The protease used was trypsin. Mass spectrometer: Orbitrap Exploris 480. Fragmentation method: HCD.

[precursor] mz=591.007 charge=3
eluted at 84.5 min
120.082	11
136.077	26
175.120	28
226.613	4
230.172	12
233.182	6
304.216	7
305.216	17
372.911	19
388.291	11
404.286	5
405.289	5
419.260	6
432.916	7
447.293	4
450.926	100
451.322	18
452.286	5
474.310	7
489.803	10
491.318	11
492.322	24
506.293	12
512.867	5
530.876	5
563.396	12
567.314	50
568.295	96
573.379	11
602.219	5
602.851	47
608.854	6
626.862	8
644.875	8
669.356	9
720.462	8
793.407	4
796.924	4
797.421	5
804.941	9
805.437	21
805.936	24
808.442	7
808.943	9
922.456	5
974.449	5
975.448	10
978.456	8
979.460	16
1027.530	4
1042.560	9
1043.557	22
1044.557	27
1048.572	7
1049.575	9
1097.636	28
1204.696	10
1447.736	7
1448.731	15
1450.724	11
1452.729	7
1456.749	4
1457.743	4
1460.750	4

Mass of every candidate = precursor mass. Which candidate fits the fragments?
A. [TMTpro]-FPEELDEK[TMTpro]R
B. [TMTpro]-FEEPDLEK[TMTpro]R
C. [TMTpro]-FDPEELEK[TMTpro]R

C fits best. b and y ions matched: 3 for A, 4 for B and 9 for C.

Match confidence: firm, 98%
Ion assignments:
mz,ion
120.082,immonium F
175.120,y1
304.216,y2++
305.216,cleaved tag
452.286,b1
489.803,y5++
567.314,b2
602.851,y7++
793.407,b4
922.456,b5
1204.696,y7